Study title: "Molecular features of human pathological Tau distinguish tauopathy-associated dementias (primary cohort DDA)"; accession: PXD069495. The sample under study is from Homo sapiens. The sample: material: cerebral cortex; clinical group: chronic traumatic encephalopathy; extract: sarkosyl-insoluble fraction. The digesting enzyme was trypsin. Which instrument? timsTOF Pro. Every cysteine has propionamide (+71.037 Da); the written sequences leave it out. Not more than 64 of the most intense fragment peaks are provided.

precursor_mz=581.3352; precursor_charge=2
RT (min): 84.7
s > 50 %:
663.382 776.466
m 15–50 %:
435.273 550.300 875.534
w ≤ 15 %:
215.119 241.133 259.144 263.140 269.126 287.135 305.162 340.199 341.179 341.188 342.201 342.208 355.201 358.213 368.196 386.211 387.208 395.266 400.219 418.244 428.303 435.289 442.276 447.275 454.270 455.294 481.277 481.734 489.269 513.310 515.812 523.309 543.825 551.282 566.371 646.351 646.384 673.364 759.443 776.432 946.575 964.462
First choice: GGTAVILDIFR (0.99)
Calculated monoisotopic mass: 1160.6554 Da
Mass error: +0.4 ppm
Intensity explained: 84%
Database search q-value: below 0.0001
Organism: Homo sapiens
Stretches of unproven order: G1-T3, I9-R11
Peaks accounted for:
- 435.273: y3
- 550.300: y4
- 663.382: y5
- 776.466: y6
- 875.534: y7
- 946.575: y8
- 287.135: b4
- 305.162: y2-NH3
- 418.244: y3-NH3
- 646.351: y5-NH3
- 759.443: y6-NH3
- 543.825: y10-H2O++
- 269.126: b4-H2O
- 368.196: b5-H2O
- 481.277: b6-H2O
- 342.201: int(ILD)
- 489.269: int(LDIF)